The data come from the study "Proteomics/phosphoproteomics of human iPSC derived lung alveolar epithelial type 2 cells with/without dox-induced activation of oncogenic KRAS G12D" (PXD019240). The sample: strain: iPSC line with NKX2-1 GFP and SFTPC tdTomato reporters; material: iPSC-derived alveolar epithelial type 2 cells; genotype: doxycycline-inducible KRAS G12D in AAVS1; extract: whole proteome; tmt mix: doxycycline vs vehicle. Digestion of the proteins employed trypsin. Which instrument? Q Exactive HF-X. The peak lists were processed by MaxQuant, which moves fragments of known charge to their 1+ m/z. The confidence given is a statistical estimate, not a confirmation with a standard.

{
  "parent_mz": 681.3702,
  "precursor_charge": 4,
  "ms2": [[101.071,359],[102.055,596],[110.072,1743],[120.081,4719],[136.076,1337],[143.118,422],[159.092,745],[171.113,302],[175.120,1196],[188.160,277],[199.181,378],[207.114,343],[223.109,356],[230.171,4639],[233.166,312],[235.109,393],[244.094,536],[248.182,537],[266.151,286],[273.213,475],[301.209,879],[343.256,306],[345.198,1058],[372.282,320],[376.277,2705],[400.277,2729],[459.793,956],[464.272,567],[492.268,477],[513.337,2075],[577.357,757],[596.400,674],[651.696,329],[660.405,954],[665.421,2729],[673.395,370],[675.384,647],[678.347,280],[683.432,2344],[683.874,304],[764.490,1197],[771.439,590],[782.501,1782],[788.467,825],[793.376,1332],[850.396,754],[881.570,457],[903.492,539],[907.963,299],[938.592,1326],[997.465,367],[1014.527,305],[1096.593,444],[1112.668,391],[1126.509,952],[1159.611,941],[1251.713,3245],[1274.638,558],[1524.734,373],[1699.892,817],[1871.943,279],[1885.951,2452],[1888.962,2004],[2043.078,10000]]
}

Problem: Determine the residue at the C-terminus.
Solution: That is lysine (K).

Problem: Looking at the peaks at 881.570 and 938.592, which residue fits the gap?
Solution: The spacing comes out at 57.022. That corresponds to glycine (G), residue mass 57.021.

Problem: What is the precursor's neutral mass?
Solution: First m/z − 1.00728, then × 4: 2721.452 Da.

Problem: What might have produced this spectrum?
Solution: (+229.16)-AVPVSVVGIFSYDGAQDQFHK(+229.16)
Certainty: 99%

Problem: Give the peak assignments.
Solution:
y1 +K(+229.16) 376.277
y2 +H 513.337
y3 +F 660.405
y4 +Q 788.467
y5 +D 903.492
y8 +GAQ 1159.611
y9 +D 1274.638
y11 +SY 1524.734
b1 +(+229.16)-A 301.209
b2 +V 400.277
b4 +PV 596.400
b5 +S 683.432
b6 +V 782.501
b7 +V 881.570
b8 +G 938.592
y4-NH3 771.439
y6-NH3 1014.527
b5-H2O 665.421
b6-H2O 764.490
a1 273.213
a2 372.282
internal-GI-CO 143.118
internal-GI 171.113
internal-FS-CO 207.114
internal-FS 235.109
internal-QD 244.094
imm Q 101.071
imm H 110.072
imm F 120.081
imm Y 136.076
whole tag 230.171